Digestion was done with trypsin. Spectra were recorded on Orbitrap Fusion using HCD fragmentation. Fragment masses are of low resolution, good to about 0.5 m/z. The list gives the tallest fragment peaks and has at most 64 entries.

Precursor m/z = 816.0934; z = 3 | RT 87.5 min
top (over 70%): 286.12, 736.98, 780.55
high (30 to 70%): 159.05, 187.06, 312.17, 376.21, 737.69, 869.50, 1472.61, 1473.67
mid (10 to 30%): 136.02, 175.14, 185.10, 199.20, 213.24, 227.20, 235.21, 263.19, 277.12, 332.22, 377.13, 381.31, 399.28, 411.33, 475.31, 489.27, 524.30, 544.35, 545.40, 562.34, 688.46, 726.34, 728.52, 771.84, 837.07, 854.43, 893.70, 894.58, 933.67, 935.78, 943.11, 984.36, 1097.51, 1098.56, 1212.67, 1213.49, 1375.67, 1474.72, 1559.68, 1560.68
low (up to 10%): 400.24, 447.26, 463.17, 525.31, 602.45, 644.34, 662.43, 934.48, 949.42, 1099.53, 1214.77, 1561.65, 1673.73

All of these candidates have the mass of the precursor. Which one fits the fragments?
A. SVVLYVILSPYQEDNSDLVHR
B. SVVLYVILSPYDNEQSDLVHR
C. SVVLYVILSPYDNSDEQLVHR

SVVLYVILSPYDNEQSDLVHR, listed as B.

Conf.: 0.99
Fragment annotation:
| m/z | ion |
|---|---|
| 136.02 | Y immonium |
| 159.05 | a2 |
| 175.14 | y1 |
| 187.06 | b2 |
| 286.12 | b3 |
| 312.17 | y2 |
| 381.31 | b4-H2O |
| 399.28 | b4 |
| 411.33 | y3 |
| 524.30 | y4 |
| 544.35 | b5-H2O |
| 562.34 | b5 |
| 688.46 | y11(2+) |
| 726.34 | y6 |
| 736.98 | y12(2+) |
| 771.84 | y13-NH3(2+) or y13-H2O(2+) |
| 780.55 | y13(2+) |
| 837.07 | y14(2+) |
| 854.43 | y7 |
| 869.50 | b8-H2O |
| 893.70 | y15(2+) |
| 943.11 | y16(2+) |
| 1097.51 | y9 |
| 1098.56 | y9 iso1 |
| 1212.67 | y10 |
| 1213.49 | y10 iso1 |
| 1375.67 | y11 |
| 1472.61 | y12 |
| 1473.67 | y12 iso1 |
| 1559.68 | y13 |
| 1560.68 | y13 iso1 |